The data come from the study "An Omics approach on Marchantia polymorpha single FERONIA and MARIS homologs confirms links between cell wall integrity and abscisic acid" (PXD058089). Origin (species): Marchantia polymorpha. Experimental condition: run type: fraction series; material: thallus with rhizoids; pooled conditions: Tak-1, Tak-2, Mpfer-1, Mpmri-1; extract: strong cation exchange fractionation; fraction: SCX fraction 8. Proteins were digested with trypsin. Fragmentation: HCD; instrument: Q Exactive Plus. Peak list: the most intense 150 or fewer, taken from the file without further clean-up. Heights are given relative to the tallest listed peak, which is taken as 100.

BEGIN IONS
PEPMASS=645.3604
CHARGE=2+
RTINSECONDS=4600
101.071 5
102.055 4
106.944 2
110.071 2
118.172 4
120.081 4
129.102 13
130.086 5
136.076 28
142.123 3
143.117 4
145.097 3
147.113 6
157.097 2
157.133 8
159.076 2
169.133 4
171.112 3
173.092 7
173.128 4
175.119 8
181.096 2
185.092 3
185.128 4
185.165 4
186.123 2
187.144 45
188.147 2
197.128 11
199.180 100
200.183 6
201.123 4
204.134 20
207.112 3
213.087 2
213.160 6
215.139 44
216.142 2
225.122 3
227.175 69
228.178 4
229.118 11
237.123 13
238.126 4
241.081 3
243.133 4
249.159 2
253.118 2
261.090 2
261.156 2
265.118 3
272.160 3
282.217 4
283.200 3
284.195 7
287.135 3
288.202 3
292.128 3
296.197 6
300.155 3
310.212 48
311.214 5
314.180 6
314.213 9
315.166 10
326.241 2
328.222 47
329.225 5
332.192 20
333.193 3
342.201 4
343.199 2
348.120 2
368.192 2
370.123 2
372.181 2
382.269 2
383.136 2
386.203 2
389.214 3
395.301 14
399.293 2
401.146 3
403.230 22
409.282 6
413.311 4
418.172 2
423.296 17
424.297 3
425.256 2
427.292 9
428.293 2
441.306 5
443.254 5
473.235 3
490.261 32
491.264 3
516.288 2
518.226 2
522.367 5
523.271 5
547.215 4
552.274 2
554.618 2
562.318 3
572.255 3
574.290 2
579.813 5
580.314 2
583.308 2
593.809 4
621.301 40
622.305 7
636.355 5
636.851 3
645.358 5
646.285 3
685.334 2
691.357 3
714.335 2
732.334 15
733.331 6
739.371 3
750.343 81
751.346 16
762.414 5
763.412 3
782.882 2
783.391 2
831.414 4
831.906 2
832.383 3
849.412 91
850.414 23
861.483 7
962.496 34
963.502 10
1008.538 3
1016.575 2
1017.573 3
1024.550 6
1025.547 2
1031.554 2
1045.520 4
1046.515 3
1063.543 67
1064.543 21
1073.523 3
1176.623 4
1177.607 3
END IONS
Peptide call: LLTLVEMSAQGK [very strong]
PTMs: none | Chemical formula: C56H100N14O18S | Theoretical neutral mass: 1288.7061 Da | Mass error: +0.1 ppm | Intensity explained: 77% | Bonds covered: 11 of 11 | Measured neutral mass: 1288.706 Da
Peak assignments: Imm-Q = 101.071 | Imm-E = 102.055 | y1-H2O = 129.102 | y1-NH3 = 130.086 | y1 = 147.113 | internal SA = 159.076 | internal LV-CO = 185.165 | y2-H2O = 186.123 | internal LT-CO = 187.144 | internal LT-CO isotope = 188.147 | internal LT-H2O = 197.128 | a2 = 199.180 | a2 isotope = 200.183 | internal VE-CO = 201.123 | y2 = 204.134 | internal LV = 213.160 | internal LT = 215.139 | internal LT isotope = 216.142 | b2 = 227.175 | b2 isotope = 228.178 | internal VE = 229.118 | internal EM = 261.090 | internal SAQ = 287.135 | b3-H2O = 310.212 | b3-H2O isotope = 311.214 | y3-H2O = 314.180 | y3-NH3 = 315.166 | b3 = 328.222 | b3 isotope = 329.225 | y3 = 332.192 | y3 isotope = 333.193 | internal LVE = 342.201 | internal EMS = 348.120 | y4-NH3 = 386.203 | y4 = 403.230 | a4 = 413.311 | internal MSAQ = 418.172 | b4-H2O = 423.296 | b4-H2O isotope = 424.297 | internal LTLV = 427.292 | internal LTLV isotope = 428.293 | b4 = 441.306 | y5-NH3 = 473.235 | y5 = 490.261 | y5 isotope = 491.264 | b5-H2O = 522.367 | y10-H2O²⁺ = 523.271 | y11-H2O²⁺ = 579.813 | y11-H2O²⁺ isotope = 580.314 | y6 = 621.301 | y6 isotope = 622.305 | precursor-H2O²⁺ = 636.355 | precursor-H2O²⁺ isotope = 636.851 | precursor²⁺ = 645.358 | y7-H2O = 732.334 | y7-H2O isotope = 733.331 | y7 = 750.343 | y7 isotope = 751.346 | y8-NH3 = 832.383 | y8 = 849.412 | y8 isotope = 850.414 | y9 = 962.496 | y9 isotope = 963.502 | y10 = 1063.543 | y10 isotope = 1064.543 | y11 = 1176.623